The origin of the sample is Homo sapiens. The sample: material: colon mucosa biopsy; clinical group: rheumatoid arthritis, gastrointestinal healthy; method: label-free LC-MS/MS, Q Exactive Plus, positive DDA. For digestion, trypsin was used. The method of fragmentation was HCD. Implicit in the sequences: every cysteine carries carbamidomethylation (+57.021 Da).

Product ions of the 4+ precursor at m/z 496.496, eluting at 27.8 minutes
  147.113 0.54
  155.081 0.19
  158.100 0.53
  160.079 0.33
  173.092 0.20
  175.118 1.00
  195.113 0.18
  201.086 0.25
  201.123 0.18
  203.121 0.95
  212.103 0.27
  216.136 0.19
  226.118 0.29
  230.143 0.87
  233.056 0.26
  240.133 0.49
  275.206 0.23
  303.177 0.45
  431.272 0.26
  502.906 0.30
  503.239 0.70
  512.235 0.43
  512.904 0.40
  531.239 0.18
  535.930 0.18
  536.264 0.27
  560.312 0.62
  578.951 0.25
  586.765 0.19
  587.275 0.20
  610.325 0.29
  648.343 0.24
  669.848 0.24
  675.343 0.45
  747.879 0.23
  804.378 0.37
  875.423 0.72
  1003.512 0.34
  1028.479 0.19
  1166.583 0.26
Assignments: 175.118 (y1) | 203.121 (a2) | 216.136 (y3++) | 303.177 (y2) | 431.272 (y3) | 560.312 (y4) | 675.343 (y5) | 747.879 (y12++) | 804.378 (y6) | 875.423 (y7) | 1003.512 (y8) | 1166.583 (y9)
First choice: MVQEAEKYKAEDEKQR isolated at M+1
Probability: 90%
Lower-ranked matches: n/a
Modified residues: none | Formula: C83H136N24O30S | Source protein: Heat shock cognate 71 kDa protein (HSPA8, P11142) | Position in protein: 518-533 | Taxon: Homo sapiens | Precursor neutral mass: 1981.955 Da (M+1 peak)